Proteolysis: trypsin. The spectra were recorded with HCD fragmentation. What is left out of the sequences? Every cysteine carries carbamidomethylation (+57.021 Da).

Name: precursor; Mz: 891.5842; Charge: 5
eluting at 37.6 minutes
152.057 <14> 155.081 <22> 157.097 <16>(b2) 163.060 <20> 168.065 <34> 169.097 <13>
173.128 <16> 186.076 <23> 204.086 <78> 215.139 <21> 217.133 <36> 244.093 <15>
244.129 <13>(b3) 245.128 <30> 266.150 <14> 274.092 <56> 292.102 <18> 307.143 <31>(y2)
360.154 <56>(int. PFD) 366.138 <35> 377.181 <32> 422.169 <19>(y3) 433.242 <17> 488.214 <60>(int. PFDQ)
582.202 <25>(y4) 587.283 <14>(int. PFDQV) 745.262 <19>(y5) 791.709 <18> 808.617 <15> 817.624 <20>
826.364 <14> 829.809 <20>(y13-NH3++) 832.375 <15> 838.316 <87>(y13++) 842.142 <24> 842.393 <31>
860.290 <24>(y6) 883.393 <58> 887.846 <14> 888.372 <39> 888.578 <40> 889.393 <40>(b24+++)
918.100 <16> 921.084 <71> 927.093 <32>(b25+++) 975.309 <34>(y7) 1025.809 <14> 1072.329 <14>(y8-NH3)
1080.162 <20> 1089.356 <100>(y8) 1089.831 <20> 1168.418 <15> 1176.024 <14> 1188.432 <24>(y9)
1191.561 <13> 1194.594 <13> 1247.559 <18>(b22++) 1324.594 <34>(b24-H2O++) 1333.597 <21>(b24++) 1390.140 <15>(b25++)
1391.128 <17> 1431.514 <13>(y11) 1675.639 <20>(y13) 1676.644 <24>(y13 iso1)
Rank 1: GVSLTN(+0.98)HHFYDESKPFTCLDGSATIPFDQVNDDYCDCK [0.65]
Observed mass: 4452.885 Da